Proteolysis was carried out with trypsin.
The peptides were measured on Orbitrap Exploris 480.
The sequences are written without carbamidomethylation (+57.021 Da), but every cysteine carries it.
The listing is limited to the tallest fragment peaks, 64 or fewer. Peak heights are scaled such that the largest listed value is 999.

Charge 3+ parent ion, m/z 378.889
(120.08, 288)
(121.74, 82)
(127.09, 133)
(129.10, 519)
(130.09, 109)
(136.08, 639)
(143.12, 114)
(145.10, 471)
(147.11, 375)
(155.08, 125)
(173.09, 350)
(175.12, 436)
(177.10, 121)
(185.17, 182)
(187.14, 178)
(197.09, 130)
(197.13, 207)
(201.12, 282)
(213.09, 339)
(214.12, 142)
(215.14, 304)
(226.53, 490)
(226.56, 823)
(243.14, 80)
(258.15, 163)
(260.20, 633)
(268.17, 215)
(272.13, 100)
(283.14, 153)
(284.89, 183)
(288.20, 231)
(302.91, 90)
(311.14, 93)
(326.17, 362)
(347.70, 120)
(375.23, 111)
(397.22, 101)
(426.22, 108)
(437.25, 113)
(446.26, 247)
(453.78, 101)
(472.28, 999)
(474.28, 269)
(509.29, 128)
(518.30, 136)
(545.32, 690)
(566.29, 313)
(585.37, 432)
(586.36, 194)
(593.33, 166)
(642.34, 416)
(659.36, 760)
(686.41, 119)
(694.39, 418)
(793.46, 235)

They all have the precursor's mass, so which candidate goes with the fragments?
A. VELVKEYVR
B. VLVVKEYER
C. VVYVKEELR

Option A: VELVKEYVR.

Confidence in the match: very strong
Peak identities:
136.08,imm Y
175.12,y(1)
694.39,y(5)
566.29,y(4)
201.12,a(2)
793.46,y(6)
518.30,y(8)^2
509.29,y(8)-H2O^2
347.70,y(5)^2
437.25,y(3)
453.78,y(7)^2